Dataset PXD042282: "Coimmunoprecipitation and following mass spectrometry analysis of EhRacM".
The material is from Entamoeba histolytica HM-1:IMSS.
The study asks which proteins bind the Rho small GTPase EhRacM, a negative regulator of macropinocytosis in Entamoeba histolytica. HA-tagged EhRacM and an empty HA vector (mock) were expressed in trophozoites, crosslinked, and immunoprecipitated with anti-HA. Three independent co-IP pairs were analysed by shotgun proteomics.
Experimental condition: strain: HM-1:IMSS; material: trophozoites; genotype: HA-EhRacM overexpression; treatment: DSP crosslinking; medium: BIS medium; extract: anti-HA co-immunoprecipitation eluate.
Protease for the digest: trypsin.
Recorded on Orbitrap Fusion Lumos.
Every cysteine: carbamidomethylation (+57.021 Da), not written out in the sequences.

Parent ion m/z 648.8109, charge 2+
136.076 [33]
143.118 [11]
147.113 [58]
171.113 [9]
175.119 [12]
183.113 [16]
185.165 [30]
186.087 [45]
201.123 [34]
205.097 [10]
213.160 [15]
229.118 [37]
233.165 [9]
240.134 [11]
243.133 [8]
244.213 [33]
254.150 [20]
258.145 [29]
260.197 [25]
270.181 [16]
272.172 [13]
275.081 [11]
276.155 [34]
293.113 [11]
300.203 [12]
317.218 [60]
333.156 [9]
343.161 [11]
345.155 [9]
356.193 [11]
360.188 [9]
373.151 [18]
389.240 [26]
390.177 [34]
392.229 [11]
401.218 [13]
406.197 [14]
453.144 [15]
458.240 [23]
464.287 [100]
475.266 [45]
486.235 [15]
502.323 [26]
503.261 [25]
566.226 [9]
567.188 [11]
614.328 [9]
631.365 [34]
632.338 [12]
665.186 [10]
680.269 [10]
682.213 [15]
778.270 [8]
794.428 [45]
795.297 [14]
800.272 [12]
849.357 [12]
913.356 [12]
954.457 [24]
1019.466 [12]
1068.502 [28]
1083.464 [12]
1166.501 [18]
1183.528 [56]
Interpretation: IDNCYELIEK
Reliability: 0.99
Monoisotopic mass: 1295.6068 Da | Precursor error: +0.4 ppm | Backbone bonds with an ion: 9 of 9 | From protein: Uncharacterized protein (EHI_035410, C4LXX2) | Position in protein: 65-74 | Protein's organism: Entamoeba histolytica
Assignments:
m/z 136.076: immonium Y
m/z 147.113: y1
m/z 201.123: a2
m/z 229.118: b2
m/z 258.145: y2-H2O
m/z 276.155: y2
m/z 343.161: b3
m/z 389.240: y3
m/z 406.197: int(YEL)
m/z 453.144: int(CYE)
m/z 502.323: y4
m/z 566.226: int(CYEL)
m/z 567.188: int(NCYE)
m/z 631.365: y5
m/z 778.270: b6-NH3
m/z 794.428: y6
m/z 795.297: b6
m/z 954.457: y7
m/z 1068.502: y8
m/z 1166.501: y9-NH3
m/z 1183.528: y9